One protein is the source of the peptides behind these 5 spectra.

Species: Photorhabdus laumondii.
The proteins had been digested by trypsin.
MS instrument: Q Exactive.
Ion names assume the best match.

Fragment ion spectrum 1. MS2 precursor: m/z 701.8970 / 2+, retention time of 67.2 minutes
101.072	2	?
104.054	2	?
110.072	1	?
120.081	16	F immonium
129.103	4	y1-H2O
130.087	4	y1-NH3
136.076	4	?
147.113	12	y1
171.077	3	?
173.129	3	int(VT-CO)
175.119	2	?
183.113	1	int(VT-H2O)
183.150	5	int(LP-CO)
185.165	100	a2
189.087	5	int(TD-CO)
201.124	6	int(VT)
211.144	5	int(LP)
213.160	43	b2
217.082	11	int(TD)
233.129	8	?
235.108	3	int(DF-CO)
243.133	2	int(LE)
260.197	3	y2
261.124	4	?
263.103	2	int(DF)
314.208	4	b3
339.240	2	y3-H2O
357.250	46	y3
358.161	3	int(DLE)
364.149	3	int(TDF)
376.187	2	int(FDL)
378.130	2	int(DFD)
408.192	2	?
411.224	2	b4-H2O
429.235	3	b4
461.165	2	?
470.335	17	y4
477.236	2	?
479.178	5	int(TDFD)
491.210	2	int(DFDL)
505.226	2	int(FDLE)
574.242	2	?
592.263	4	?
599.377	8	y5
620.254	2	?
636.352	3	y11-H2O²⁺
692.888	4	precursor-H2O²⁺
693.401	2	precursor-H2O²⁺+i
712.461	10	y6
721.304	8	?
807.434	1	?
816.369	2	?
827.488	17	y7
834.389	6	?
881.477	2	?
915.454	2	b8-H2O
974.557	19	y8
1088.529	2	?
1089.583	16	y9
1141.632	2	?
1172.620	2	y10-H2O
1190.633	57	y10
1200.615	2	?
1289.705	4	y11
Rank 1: LVTDFDLELPIK (99%)

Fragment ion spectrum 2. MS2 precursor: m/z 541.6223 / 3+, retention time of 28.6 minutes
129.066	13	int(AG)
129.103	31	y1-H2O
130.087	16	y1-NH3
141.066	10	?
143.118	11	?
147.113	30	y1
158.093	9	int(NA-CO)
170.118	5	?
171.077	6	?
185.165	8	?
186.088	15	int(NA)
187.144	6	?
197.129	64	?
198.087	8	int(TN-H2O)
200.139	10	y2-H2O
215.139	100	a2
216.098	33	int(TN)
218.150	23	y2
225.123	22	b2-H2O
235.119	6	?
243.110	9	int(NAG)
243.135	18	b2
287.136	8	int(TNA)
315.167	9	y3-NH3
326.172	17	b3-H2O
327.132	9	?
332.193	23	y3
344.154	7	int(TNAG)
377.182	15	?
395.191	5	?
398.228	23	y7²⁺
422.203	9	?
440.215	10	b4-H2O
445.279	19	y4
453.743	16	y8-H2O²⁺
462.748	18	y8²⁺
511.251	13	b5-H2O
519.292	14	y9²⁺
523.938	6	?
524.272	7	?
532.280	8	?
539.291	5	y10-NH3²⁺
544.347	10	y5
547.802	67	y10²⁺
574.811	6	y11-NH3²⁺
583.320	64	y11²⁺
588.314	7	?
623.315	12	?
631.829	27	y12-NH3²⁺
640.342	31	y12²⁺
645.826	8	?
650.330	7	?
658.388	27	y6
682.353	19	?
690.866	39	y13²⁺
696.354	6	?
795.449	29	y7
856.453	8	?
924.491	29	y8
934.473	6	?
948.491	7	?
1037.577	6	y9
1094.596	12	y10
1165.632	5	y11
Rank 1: ELTNAGIEHNVLNAK (99%)

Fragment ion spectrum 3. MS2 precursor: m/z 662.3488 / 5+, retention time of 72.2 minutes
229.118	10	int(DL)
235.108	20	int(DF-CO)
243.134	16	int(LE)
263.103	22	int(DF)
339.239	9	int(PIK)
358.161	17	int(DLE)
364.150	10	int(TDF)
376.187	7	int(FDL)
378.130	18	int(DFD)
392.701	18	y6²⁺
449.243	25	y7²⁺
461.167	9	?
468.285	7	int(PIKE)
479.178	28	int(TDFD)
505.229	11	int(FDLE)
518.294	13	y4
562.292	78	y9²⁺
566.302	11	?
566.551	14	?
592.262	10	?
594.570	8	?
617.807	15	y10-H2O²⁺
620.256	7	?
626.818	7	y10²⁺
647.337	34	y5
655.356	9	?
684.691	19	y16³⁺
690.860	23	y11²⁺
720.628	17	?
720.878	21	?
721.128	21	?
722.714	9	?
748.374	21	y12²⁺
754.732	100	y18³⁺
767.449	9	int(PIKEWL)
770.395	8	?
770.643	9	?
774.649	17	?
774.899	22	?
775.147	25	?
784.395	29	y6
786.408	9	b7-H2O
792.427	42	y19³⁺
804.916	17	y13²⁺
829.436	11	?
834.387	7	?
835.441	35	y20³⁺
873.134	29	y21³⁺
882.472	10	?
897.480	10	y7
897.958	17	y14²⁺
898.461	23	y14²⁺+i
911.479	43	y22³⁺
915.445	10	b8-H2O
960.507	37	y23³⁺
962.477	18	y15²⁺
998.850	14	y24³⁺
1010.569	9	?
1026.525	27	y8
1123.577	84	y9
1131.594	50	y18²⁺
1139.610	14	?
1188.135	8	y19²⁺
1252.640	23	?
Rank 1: LVTDFDLELPIKEWLDKEPELHEETLR (99%)

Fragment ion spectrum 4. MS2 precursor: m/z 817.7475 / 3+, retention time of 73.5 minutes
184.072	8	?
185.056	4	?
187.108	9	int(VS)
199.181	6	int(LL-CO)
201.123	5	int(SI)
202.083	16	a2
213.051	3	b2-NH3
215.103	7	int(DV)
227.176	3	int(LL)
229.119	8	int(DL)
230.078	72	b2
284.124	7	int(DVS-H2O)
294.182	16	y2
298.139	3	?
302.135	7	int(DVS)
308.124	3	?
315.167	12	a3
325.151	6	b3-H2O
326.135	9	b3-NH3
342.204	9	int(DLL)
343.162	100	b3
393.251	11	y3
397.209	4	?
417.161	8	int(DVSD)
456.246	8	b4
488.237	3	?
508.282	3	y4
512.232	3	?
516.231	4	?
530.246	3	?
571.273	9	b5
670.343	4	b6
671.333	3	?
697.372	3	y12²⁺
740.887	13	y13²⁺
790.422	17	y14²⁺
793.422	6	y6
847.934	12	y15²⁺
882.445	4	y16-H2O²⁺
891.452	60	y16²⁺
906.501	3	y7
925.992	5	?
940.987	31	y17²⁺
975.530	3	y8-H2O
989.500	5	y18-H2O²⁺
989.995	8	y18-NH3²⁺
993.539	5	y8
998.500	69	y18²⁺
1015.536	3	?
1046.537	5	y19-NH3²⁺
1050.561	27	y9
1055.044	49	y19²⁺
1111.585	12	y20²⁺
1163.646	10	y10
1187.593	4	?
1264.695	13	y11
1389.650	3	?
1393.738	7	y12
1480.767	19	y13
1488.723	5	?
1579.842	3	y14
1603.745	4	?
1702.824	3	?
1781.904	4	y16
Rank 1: NDLLDVSDVSETIGSIREDVFK (99%)

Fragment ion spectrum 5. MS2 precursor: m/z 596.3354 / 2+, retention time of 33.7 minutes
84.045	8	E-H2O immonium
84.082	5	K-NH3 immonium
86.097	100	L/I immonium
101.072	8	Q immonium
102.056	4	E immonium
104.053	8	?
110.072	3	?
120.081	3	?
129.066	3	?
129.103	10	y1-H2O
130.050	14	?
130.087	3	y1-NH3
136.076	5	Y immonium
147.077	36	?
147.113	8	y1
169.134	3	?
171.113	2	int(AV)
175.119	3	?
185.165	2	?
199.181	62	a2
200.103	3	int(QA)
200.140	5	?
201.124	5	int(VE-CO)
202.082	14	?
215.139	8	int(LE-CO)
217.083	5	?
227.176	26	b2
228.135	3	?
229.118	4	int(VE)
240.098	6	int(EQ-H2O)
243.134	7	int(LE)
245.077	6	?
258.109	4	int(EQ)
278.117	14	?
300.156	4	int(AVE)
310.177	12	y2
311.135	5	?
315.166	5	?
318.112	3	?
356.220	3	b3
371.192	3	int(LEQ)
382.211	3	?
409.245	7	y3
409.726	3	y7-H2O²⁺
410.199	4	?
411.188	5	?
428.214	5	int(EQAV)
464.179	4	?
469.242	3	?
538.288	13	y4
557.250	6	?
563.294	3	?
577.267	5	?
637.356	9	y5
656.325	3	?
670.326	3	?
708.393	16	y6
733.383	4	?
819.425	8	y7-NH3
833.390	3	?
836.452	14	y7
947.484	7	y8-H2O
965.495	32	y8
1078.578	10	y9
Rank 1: ILEQAVEVYK (99%)

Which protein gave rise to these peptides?
Protein translocase subunit SecA (secA, Q7N156).

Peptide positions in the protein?
ELTNAGIEHNVLNAK (468-482), NDLLDVSDVSETIGSIREDVFK (664-685), LVTDFDLELPIK (710-721), LVTDFDLELPIKEWLDKEPELHEETLR (710-736), ILEQAVEVYK (739-748).

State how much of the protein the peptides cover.
Coverage by residue: 74 of 903 (8%).